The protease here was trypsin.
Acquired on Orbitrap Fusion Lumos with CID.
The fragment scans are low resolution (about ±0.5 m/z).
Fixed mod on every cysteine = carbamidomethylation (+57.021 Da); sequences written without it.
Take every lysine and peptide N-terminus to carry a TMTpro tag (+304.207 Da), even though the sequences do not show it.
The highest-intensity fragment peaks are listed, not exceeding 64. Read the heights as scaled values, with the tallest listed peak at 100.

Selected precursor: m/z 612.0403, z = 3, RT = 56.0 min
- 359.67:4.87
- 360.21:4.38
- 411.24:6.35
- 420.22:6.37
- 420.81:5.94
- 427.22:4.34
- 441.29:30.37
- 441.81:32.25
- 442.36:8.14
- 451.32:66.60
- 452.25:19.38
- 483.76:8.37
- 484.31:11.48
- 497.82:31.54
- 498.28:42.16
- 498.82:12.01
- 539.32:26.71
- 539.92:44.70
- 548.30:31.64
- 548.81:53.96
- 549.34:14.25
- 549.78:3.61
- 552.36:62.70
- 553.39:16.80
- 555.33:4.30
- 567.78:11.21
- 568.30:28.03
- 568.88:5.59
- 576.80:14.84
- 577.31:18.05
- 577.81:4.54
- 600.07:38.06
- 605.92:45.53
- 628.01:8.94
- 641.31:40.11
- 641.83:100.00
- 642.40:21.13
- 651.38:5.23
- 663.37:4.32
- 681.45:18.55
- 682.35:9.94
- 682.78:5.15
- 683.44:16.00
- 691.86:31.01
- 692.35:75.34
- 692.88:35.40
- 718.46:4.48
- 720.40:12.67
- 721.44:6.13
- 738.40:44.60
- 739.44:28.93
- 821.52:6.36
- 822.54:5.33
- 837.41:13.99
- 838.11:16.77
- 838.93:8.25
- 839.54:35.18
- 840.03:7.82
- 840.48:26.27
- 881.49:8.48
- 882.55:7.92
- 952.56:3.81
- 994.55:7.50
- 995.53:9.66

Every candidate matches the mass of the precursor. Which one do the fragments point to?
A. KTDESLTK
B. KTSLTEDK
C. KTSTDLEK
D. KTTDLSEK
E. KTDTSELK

Answer: A

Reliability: fairly high, 90%
Peak labels: 641.83 b6 2+; 692.35 b7 2+; 451.32 y1; 552.36 y2; 441.29 y5 2+; 452.25 y1 iso1; 553.39 y2 iso1; 683.44 b7-H2O 2+; 881.49 y5; 821.52 b2-NH3